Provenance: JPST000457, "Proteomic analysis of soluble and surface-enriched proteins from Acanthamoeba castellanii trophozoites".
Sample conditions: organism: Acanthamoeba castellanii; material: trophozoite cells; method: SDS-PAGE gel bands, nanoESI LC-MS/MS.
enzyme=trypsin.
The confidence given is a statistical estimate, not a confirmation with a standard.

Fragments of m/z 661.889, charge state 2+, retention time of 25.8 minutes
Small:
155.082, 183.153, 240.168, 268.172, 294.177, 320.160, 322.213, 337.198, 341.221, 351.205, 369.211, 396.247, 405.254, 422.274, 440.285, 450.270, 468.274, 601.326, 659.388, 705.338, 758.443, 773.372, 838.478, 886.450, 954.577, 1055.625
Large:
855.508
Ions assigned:
m/z 659.388: y(7)+
m/z 758.443: y(8)+
m/z 855.508: y(9)+
m/z 954.577: y(10)+
m/z 1055.625: y(11)+
m/z 155.082: b(2)+
m/z 369.211: b(4)+
m/z 838.478: y(9)-NH3+
m/z 351.205: b(4)-H2O+
m/z 450.270: b(5)-H2O+
m/z 240.168: a(3)+
m/z 341.221: a(4)+
Sequence: GPITVPVGAATLGR(me)
ID confidence: 35%
Neutral mass: 1321.763 Da